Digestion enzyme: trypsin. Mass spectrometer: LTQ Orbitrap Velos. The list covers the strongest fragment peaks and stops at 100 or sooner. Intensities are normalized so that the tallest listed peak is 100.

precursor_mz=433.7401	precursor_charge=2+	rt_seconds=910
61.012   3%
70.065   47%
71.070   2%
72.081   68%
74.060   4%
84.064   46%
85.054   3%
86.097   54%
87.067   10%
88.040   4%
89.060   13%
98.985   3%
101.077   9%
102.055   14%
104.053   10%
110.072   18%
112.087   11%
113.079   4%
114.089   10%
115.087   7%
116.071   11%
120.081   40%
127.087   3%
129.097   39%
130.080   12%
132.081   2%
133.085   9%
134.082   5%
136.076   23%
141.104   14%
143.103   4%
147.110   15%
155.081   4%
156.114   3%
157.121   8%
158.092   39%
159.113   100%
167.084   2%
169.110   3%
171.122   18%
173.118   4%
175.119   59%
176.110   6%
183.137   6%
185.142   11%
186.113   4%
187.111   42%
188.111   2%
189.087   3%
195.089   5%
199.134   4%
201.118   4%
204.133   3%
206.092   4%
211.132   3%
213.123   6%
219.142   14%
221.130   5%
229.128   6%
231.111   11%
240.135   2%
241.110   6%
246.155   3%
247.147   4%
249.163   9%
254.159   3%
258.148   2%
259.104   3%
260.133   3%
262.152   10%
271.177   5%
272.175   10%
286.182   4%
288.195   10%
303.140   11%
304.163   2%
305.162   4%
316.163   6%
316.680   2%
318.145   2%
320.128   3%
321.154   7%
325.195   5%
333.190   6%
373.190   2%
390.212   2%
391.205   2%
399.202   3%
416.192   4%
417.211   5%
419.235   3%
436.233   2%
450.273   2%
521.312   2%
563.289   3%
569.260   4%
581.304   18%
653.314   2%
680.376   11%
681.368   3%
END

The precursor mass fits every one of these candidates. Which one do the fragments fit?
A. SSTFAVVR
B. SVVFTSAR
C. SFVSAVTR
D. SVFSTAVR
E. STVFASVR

Choose B, SVVFTSAR.

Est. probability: 98%
Explained peaks:
y1: 175.119
y2: 246.155
y3: 333.190
y5: 581.304
y6: 680.376
b2: 187.111
b3: 286.182
y1-NH3: 158.092
y2-NH3: 229.128
y3-NH3: 316.163
y4-NH3: 417.211
y5-H2O: 563.289
a2: 159.113
imm V: 72.081
imm T: 74.060
imm R-NH3: 112.087
imm F: 120.081